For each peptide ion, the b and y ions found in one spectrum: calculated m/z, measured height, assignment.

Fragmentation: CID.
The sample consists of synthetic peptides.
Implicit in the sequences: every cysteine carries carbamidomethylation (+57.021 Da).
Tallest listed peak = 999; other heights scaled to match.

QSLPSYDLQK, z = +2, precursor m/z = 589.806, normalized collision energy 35
216.098 (59) [b2]  275.171 (12) [y2]  329.182 (138) [b3]  333.676 (1) [y5++]  377.193 (1) [y6++]  388.255 (58) [y3]  425.719 (999) [y7++]  482.261 (89) [y8++]
503.282 (138) [y4]  513.267 (3) [b5]  525.777 (4) [y9++]  666.346 (76) [y5]  676.330 (6) [b6]  753.378 (106) [y6]  791.357 (16) [b7]  850.430 (732) [y7]
904.441 (6) [b8]  963.515 (89) [y8]  1032.500 (17) [b9]  1050.547 (10) [y9]

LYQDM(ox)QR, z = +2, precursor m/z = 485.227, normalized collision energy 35
175.119 (94) [y1]  277.155 (252) [b2]  283.124 (8) [y4++]  303.178 (67) [y2]  347.153 (260) [y5++]  405.213 (156) [b3]  428.685 (269) [y6++]  450.213 (118) [y3]
520.240 (67) [b4]  565.240 (315) [y4]  667.276 (27) [b5]  693.298 (999) [y5]  795.334 (35) [b6]  856.362 (44) [y6]

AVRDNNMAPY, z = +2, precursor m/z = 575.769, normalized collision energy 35
171.113 (1) [b2]  182.081 (11) [y1]  278.646 (2) [b5++]  279.134 (748) [y2]  327.214 (8) [b3]  335.667 (1) [b6++]  350.171 (69) [y3]  401.187 (3) [b7++]
436.706 (18) [b8++]  442.241 (3) [b4]  481.212 (6) [y4]  485.232 (86) [b9++]  490.716 (6) [y8++]  540.251 (3) [y9++]  556.284 (6) [b5]  595.254 (2) [y5]
670.327 (10) [b6]  709.297 (2) [y6]  801.367 (90) [b7]  824.324 (5) [y7]  872.404 (999) [b8]  969.457 (6) [b9]  980.425 (7) [y8]

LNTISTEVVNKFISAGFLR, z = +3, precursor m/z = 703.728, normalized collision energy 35
218.139 (1) [y3++]  228.134 (47) [b2]  282.169 (6) [y5++]  288.203 (20) [y2]  325.685 (17) [y6++]  329.182 (61) [b3]  382.227 (32) [y7++]  435.271 (101) [y3]
442.266 (49) [b4]  455.761 (5) [y8++]  492.293 (594) [y4]  519.808 (24) [y9++]  529.298 (18) [b5]  563.330 (239) [y5]  576.830 (46) [y10++]  600.335 (106) [b11++]
626.364 (87) [y11++]  630.346 (48) [b6]  650.362 (999) [y6]  673.869 (460) [b12++]  675.898 (158) [y12++]  730.411 (383) [b13++]  740.420 (73) [y13++]  759.388 (55) [b7]
763.446 (355) [y7]  773.927 (194) [b14++]  790.943 (187) [y14++]  834.459 (874) [y15++]  837.957 (138) [b16++]  858.457 (37) [b8]  910.515 (109) [y8]  911.491 (103) [b17++]
957.525 (38) [b9]  968.033 (30) [b18++]  998.547 (108) [y18++]  1038.609 (4) [y9]  1071.568 (29) [b10]  1152.652 (6) [y10]  1199.663 (34) [b11]  1251.721 (4) [y11]
1346.731 (56) [b12]  1350.789 (1) [y12]  1459.816 (5) [b13]  1546.848 (1) [b14]  1580.880 (1) [y14]  1667.911 (1) [y15]

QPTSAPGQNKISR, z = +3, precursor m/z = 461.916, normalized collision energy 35
131.579 (1) [y2++]  327.166 (2) [b3]  373.219 (12) [y6++]  401.730 (1) [y7++]  414.198 (3) [b4]  485.235 (4) [b5]  485.775 (999) [y9++]  503.330 (90) [y4]
505.257 (9) [b10++]  529.291 (722) [y10++]  561.799 (16) [b11++]  579.815 (854) [y11++]  582.288 (11) [b6]  605.315 (13) [b12++]  617.373 (146) [y5]  628.341 (11) [y12++]
639.310 (9) [b7]  745.432 (10) [y6]  767.368 (5) [b8]  802.453 (21) [y7]  881.411 (3) [b9]  899.506 (26) [y8]  970.543 (3) [y9]  1057.575 (1) [y10]
1122.590 (1) [b11]

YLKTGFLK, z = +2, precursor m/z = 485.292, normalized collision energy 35
147.113 (41) [y1]  253.652 (1) [b4++]  260.197 (30) [y2]  277.155 (145) [b2]  282.163 (3) [b5++]  283.171 (1) [y5++]  347.218 (199) [y6++]  355.697 (3) [b6++]
403.760 (131) [y7++]  405.250 (33) [b3]  407.265 (14) [y3]  412.239 (5) [b7++]  464.287 (89) [y4]  506.297 (42) [b4]  563.319 (9) [b5]  565.334 (450) [y5]
693.429 (999) [y6]  710.387 (52) [b6]  806.513 (104) [y7]  823.471 (206) [b7]

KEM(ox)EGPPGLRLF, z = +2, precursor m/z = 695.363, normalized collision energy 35
258.145 (45) [b2]  279.170 (29) [y2]  393.179 (8) [b7++]  400.245 (64) [y7++]  405.180 (208) [b3]  421.689 (5) [b8++]  435.271 (201) [y3]  478.231 (13) [b9++]
493.277 (15) [y9++]  534.223 (181) [b4]  548.355 (113) [y4]  556.282 (284) [b10++]  566.795 (97) [y10++]  591.244 (133) [b5]  605.377 (194) [y5]  612.824 (335) [b11++]
631.316 (128) [y11++]  688.297 (22) [b6]  702.430 (223) [y6]  785.350 (18) [b7]  799.482 (798) [y7]  842.371 (25) [b8]  856.504 (999) [y8]  955.455 (69) [b9]
985.547 (235) [y9]  1111.556 (13) [b10]  1132.582 (234) [y10]  1224.641 (12) [b11]  1261.625 (311) [y11]